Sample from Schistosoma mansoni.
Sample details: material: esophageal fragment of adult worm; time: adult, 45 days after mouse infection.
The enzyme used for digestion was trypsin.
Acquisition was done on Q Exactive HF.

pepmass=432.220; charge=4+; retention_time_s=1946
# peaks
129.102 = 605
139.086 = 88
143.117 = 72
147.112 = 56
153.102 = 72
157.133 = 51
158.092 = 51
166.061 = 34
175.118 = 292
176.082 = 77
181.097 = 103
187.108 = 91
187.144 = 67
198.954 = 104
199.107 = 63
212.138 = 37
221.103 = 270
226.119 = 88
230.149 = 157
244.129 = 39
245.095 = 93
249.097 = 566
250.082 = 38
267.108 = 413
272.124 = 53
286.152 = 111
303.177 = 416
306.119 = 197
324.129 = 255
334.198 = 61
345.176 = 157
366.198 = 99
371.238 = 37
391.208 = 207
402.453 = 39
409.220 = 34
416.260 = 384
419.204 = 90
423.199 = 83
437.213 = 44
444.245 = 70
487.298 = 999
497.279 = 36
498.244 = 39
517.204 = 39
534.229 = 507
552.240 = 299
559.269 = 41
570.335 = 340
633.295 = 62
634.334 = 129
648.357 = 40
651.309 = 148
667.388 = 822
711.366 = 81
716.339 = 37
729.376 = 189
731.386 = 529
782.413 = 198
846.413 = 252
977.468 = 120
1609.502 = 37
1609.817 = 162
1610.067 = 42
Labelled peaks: y1-NH3 (158.092) | y1 (175.118) | int. TK-H2O (212.138) | int. TK (230.149) | int. KD (244.129) | int. PM(ox) (245.095) | b2-H2O (249.097) | b2 (267.108) | y2-NH3 (286.152) | y2 (303.177) | b3-H2O (306.119) | b3 (324.129) | y6-CH4SO^2 (334.198) | int. TKD (345.176) | y6^2 (366.198) | a4 (409.220) | y3 (416.260) | b4-H2O (419.204) | int. HGID (423.199) | b4 (437.213) | int. DVTK (444.245) | y4 (487.298) | b9^2 (498.244) | b5-H2O (534.229) | b5 (552.240) | y5-CH4SO (570.335) | b6-H2O (633.295) | y5 (634.334) | b6 (651.309) | y6-CH4SO (667.388) | y6 (731.386) | y7-CH4SO (782.413) | y7 (846.413) | b9-H2O (977.468)
Possible peptides:
- EHGIDVTKDPM(ox)ALQR (0.99)
Calculated mass: 1724.8516 Da; Intensity explained: 73%; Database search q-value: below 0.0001; Protein: Putative heat shock protein 70 (Hsp70) (A0A3Q0KK62); Residues: 270-284; Taxon: Schistosoma mansoni; Neutral mass: 1724.851 Da; Order not fixed by the main ion series: E1-H2, T7-K8